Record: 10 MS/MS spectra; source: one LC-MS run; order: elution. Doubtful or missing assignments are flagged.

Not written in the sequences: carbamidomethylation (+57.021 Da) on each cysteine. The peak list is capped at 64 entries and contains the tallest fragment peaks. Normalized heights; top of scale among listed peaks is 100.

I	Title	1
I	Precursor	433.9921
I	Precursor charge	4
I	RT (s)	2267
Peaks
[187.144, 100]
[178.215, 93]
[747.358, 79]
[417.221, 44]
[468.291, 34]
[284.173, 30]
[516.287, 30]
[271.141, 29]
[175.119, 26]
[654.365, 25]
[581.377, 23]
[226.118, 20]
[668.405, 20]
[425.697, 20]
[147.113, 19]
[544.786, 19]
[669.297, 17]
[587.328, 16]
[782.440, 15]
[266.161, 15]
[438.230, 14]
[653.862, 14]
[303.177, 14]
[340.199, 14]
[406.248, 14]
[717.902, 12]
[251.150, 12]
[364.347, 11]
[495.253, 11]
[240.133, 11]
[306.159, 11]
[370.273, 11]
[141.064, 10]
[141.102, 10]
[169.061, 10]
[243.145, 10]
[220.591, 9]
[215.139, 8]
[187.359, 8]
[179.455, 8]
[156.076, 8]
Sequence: [+42.0106]-AANKPK[+114.0429]GQNSLALHK 80%; alternatively [+42.0106]-AANK[+114.0429]PKGQNSLALHK 15%
Peak annotations, taking the likeliest candidate:
y1 147.113
y2-H2O 266.161
a3 271.141
y2 284.173
internal-NKP 340.199
y4 468.291
y5 581.377
y11^2 653.862
y6 668.405
y12^2 717.902
y7 782.440

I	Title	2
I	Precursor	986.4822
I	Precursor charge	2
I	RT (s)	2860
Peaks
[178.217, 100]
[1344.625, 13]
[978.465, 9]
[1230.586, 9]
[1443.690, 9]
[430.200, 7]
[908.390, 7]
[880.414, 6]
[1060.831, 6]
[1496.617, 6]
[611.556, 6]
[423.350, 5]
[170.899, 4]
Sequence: NVTDVVNTCHDAGISK[+114.0429]K 85%
Peak annotations:
b4 430.200
y10 1230.586
y11 1344.625
y12 1443.690

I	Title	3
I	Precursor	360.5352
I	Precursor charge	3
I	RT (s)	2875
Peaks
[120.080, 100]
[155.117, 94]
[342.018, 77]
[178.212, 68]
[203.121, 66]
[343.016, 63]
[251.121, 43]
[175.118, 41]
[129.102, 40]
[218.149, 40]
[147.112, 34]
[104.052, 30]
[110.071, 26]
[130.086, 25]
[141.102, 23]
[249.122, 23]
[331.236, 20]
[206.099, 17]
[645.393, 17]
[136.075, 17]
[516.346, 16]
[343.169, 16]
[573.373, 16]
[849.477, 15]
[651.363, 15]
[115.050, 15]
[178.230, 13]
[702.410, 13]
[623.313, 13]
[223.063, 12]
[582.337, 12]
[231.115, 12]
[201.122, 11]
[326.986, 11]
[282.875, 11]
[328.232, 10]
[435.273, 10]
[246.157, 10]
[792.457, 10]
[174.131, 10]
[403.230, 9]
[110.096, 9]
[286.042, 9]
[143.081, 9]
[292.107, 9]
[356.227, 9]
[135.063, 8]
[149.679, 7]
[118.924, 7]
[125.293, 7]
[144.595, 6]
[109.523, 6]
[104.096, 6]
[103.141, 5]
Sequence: VMFEK[+114.0429]IAK 99%
Peak annotations:
immonium M 104.052
immonium F 120.080
y1-H2O 129.102
y1-NH3 130.086
y1 147.112
y2-NH3 201.122
a2 203.121
y2 218.149
b2 231.115
y3 331.236
y4 573.373
y5 702.410
y6 849.477

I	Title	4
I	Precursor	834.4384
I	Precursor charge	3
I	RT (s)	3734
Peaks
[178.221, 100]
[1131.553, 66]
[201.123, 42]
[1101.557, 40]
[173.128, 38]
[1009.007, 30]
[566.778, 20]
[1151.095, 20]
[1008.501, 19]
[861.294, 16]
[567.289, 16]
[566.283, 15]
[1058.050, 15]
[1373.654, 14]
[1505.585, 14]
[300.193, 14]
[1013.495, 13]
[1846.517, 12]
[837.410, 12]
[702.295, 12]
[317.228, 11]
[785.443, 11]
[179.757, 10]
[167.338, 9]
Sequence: SLVSVTK[+114.0429]EGLELPEDEEEKKK 90%
Peak annotations:
a2 173.128
b2 201.123
b3 300.193
y9^2 566.283
y16^2 1008.501
y16^2 iso1 1009.007
y17^2 1058.050
y18^2 1101.557
y9 1131.553
y19^2 1151.095
y11 1373.654

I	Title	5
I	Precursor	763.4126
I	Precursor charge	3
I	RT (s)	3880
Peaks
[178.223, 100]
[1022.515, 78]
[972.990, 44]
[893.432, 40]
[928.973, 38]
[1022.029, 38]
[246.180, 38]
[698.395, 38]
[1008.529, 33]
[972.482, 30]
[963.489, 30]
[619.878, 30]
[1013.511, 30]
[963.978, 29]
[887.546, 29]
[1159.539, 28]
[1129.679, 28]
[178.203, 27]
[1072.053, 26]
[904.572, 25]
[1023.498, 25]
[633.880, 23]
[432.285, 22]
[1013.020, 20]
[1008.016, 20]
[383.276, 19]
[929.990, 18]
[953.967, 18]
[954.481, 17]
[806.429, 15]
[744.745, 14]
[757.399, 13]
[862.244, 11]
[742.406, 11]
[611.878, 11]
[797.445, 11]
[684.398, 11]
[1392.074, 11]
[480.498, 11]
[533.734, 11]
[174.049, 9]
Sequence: IIRPFFLK[+114.0429]HESQMDSVVK 90%
Peak annotations:
y2 246.180
b3 383.276
y4 432.285
b9^2 633.880
b10^2 698.395
p-H2O^3 757.399
b7 887.546
y8 893.432
b14^2 928.973
b15-H2O^2 963.489
b15-NH3^2 963.978
b15^2 972.482
b15^2 iso1 972.990
b16-H2O^2 1013.020
b16-NH3^2 1013.511
b16^2 1022.029
y16-H2O^2 1022.515
b8 1129.679
y10 1159.539

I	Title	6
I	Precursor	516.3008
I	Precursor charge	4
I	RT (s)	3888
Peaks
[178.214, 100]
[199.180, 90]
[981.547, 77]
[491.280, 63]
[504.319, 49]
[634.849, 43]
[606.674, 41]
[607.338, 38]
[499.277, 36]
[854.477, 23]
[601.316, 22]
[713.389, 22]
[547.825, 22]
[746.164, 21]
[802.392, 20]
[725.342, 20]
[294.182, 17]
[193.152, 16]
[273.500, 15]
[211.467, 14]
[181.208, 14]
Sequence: LLQSGGAK[+114.0429]VLPGHSVPLFK 90%
Peak annotations:
a2 199.180
y2 294.182
y9^2 491.280
y4 504.319
y10^2 547.825
y16^2 854.477
y9 981.547

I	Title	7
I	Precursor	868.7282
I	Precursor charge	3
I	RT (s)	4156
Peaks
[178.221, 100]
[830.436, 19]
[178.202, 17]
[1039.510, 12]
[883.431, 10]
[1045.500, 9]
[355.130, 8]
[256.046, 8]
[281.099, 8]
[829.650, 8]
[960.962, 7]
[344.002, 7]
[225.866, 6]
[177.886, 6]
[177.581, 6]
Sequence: EAGDVCYADVQK[+114.0429]DGVGM[+15.9949]VEYLR 60%
Peak annotations:
b4-H2O 355.130
y7 883.431
y9 1039.510

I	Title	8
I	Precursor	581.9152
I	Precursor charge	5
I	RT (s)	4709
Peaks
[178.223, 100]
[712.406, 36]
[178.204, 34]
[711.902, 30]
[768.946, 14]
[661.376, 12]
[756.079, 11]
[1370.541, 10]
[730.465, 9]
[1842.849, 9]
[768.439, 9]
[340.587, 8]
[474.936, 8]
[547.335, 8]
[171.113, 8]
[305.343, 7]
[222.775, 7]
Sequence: AVLGANDPEK[+114.0429]NFLTTAIRPHGIFGPR 60%
Peak annotations:
b2 171.113
y13^3 474.936
y12^2 661.376
y13^2 711.902
y13^2 iso1 712.406
y14^2 768.439
y14^2 iso1 768.946

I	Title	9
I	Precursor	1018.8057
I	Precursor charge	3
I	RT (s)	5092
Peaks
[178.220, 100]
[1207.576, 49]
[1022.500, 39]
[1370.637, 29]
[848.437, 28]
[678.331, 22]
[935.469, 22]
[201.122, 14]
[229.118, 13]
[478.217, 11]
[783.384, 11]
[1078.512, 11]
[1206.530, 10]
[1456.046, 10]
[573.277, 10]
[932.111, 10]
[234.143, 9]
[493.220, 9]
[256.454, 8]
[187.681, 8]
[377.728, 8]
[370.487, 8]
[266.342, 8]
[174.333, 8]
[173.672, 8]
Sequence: VEPWK[+114.0429]EQFFESYYGQSSGLSLEDSK 90%
Peak annotations:
a2 201.122
b2 229.118
y2 234.143
y4 478.217
y6 678.331
y8 848.437
y9 935.469
y10 1022.500
y12 1207.576
y13 1370.637

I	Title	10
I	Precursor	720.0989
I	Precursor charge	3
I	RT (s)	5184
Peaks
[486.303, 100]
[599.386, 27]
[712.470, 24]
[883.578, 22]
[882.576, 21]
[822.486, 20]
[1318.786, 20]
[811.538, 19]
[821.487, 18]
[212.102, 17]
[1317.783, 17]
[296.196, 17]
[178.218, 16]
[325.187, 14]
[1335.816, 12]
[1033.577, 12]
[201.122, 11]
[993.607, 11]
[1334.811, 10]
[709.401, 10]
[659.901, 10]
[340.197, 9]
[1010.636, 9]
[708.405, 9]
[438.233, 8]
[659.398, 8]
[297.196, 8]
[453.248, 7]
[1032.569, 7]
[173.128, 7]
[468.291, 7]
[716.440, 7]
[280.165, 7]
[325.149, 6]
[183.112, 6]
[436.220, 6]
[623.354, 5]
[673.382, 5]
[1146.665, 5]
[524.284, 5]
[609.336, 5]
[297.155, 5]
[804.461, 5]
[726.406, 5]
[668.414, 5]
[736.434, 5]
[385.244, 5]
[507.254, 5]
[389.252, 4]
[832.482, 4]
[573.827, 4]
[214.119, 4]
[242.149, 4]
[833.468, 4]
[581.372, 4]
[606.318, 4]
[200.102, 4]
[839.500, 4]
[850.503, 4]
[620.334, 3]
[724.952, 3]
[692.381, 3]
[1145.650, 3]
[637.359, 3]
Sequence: LTLQDRITKSLLHLHKK[+114.0429] 35%; alternatively LTLQDRITKSLLHLHK[+114.0429]K 25%
Peak annotations, taking the likeliest candidate:
y2 389.252
y10^2 659.901
b6-H2O 709.401
y11^2 716.440
b7-H2O 822.486
y10 1318.786

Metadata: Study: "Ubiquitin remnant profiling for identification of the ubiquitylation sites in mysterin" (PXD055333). Species sampled: Homo sapiens. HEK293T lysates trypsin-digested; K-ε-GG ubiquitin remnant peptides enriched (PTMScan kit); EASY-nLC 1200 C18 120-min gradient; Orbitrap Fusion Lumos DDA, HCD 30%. The sample: strain: HEK293T; material: cells; genotype: mysterin ATPase mutant (K2426A/K2775A) overexpression; extract: K-ε-GG ubiquitin remnant peptide enrichment. Proteins were proteolysed with trypsin. Precursors were fragmented using HCD; instrument: Orbitrap Fusion Lumos.